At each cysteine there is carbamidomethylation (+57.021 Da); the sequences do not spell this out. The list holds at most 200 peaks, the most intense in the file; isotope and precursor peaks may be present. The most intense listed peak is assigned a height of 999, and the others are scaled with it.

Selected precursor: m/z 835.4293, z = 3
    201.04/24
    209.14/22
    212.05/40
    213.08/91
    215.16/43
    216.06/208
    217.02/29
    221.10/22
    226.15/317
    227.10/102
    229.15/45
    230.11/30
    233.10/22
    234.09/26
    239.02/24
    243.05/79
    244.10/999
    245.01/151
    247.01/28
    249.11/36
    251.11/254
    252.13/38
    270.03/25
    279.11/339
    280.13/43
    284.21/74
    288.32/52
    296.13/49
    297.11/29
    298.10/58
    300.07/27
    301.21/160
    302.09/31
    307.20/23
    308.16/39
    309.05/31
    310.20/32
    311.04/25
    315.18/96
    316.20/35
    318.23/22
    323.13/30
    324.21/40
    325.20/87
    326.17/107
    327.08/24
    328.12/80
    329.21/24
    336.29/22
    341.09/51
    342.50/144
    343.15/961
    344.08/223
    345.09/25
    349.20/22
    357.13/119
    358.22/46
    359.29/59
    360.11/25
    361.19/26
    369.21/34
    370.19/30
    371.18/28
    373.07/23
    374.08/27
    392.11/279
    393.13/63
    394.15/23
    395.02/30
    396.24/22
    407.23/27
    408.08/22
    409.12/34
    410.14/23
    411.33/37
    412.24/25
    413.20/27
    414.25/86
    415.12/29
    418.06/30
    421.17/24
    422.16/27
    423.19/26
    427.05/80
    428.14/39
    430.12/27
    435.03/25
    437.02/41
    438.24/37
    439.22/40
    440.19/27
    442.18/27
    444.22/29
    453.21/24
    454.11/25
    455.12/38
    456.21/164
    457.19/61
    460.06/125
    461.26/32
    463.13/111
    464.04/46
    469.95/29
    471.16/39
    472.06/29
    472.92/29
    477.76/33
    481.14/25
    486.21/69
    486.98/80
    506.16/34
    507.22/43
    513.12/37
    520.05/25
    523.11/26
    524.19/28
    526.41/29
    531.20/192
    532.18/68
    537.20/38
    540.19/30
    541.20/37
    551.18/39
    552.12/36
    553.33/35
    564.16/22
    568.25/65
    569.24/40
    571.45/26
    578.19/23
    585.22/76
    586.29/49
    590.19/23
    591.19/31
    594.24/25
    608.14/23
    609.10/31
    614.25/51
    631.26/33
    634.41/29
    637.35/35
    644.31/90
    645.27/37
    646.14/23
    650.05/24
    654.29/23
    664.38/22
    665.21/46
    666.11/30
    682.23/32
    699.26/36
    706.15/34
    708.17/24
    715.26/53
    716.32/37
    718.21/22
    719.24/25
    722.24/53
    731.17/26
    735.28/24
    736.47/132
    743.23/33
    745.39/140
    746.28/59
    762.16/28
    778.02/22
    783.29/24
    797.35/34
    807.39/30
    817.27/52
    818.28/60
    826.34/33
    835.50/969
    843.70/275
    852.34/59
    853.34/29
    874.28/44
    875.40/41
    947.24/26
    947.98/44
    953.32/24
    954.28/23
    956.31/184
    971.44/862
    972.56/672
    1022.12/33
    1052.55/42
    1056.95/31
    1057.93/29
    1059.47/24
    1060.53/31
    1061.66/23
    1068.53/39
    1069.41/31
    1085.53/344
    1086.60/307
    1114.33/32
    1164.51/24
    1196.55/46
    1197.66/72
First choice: DYIAMPKPNMYQSLHTTVIGPK
Assignment confidence: secure, 98%
Elemental formula: C113H178N28O32S2 | Monoisotopic mass: 2503.2603 Da | Matched intensity: 21% | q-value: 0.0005 | Source protein: GTP pyrophosphokinase (relA, O54408) | Protein positions: 298-319 | Observed mass: 2503.266 Da
Peaks accounted for: 226.15 = y2-H2O+, 244.10 = y2+, 251.11 = a2+, 279.11 = b2+, 301.21 = y3+, 392.11 = b3+, 393.13 = b3+ 13C, 414.25 = y4+, 415.12 = y4+ 13C, 463.13 = b4+, 464.04 = b4+ 13C, 594.24 = b5+, 843.70 = y15++, 956.31 = y17++, 1052.55 = y10+

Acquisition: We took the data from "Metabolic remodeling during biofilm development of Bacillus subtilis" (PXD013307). The sample was sourced from Bacillus subtilis subsp. subtilis NCIB 3610 = ATCC 6051 = DSM 10. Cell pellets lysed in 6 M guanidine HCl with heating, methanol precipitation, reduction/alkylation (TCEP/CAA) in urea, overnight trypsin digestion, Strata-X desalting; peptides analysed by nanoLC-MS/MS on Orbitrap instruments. The sample: strain: NCIB 3610; material: pellicle biofilm cells; time: 32 h. Protease used: trypsin. Note that fragmentation was by HCD. Fragments were measured at unit resolution, so match them within 0.5 m/z.